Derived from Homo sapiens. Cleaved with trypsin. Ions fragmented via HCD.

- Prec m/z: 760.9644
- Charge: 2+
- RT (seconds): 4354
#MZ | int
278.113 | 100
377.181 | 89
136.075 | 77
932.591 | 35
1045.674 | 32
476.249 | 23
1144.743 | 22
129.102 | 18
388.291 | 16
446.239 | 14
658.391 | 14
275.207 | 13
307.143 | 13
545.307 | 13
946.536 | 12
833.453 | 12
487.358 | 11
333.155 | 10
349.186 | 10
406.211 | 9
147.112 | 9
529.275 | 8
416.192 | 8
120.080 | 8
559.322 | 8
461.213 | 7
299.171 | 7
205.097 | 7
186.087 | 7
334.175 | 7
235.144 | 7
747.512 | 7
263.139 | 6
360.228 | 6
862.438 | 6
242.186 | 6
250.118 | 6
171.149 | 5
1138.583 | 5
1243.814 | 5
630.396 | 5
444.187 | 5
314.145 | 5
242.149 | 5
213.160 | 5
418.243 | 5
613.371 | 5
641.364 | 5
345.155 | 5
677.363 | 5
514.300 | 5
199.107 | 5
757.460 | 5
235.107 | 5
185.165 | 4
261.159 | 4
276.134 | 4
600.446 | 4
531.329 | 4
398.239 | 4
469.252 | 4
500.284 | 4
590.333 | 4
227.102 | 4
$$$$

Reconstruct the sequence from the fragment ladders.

The precursor at m/z 760.9644 with charge 2+ has a neutral mass of 1519.914 Da.

y series, reading in from the C-terminus, initial value water plus a proton (19.018):
y1 147.112: +128.094 = K
y2 275.207: +128.095 = K
y3 388.291: +113.084 = L/I
y4 487.358: +99.067 = V
y5 600.446: +113.088 = L/I
y6 747.512: +147.066 = F
y8 932.591: +185.079 = a gap (could be A + N, or G + Q, in either order)
y9 1045.674: +113.083 = L/I
y10 1144.743: +99.069 = V
y11 1243.814: +99.071 = V
From the last y ion to the whole peptide (MH+): 277.11 = a gap (could be N + Y, in either order)

b series, read from the N-terminus, starting from a proton (1.007):
b2 278.113: +277.106 = a gap (could be N + Y, in either order)
b3 377.181: +99.068 = V
b4 476.249: +99.068 = V

Putting the steps together: {277.106}VVL{185.079}FLVLKK. This is not a full sequence. I and L are not distinguished.

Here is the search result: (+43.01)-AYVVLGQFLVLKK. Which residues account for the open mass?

277.106: (+43.01)-AY, 277.106 by calculation
185.079: GQ, 185.080 by calculation
Calculated mass 1519.913 Da; observed 1519.914 Da.

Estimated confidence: 99%
Peak identities: 147.112 (y1 +K); 275.207 (y2 +K); 388.291 (y3 +L); 487.358 (y4 +V); 600.446 (y5 +L); 747.512 (y6 +F); 932.591 (y8 +GQ); 1045.674 (y9 +L); 1144.743 (y10 +V); 1243.814 (y11 +V); 278.113 (b2 +(+43.01)-AY); 377.181 (b3 +V); 476.249 (b4 +V); 129.102 (y1-H2O); 250.118 (a2); 349.186 (a3); 185.165 (int VL-CO); 186.087 (int GQ); 213.160 (int VL); 235.144 (int YV-CO); 242.186 (int LK); 261.159 (int FL); 263.139 (int YV); 276.134 (int QF); 299.171 (int LGQ); 333.155 (int GQF); 360.228 (int FLV); 398.239 (int VLGQ); 446.239 (int LGQF); 120.080 (imm. F); 136.075 (imm. Y)